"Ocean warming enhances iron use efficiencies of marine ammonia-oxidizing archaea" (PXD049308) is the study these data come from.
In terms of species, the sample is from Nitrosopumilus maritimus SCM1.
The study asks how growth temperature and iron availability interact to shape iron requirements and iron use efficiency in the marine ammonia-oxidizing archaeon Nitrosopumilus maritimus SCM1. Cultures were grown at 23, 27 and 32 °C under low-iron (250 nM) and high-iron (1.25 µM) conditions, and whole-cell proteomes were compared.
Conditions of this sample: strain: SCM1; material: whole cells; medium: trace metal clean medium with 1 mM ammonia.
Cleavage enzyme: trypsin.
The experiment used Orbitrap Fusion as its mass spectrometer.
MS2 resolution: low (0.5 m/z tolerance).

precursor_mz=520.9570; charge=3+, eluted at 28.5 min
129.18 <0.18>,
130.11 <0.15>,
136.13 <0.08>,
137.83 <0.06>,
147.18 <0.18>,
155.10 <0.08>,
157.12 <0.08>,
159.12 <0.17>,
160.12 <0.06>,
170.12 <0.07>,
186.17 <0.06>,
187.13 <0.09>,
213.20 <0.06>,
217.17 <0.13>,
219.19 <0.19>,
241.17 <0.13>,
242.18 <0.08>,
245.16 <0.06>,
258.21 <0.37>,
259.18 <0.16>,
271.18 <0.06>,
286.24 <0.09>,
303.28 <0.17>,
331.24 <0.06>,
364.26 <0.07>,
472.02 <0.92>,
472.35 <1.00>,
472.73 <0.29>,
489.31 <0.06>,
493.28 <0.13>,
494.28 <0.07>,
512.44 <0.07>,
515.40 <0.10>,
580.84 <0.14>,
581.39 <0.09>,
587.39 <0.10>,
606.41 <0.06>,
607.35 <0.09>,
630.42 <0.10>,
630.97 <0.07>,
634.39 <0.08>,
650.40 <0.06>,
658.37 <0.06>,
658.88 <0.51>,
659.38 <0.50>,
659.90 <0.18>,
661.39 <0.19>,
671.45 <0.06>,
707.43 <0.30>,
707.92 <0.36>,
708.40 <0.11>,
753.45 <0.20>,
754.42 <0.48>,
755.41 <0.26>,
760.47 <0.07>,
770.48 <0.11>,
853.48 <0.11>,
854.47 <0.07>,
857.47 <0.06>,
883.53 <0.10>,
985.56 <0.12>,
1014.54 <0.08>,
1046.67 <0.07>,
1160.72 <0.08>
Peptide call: FPGVNYIVRPDGVK
Probability correct: 99%
Mods: none | Monoisotopic mass: 1559.8460 Da | Precursor mass error: +2.0 ppm | Intensity explained: 34% | Source protein: Multifunctional fusion protein (rpo1C, A9A460) | Location: 375-388 | Species: Nitrosopumilus maritimus | Residues the ladder does not order: G3-V4, N5-Y6, R9-D11
Explained peaks: y1-H2O 129.18, Y immonium 136.13, y1 147.18, a2 217.17, b2 245.16, y5(2+) or b5(2+) 258.21, y3-NH3 286.24, y3 303.28, y13(3+) 472.35, y10(2+) 580.84, b12(2+) 658.37, b6-NH3 661.39, y6 671.45, y13(2+) 707.43, y7-NH3 753.45, y7 770.48, y8 883.53, y10 1160.72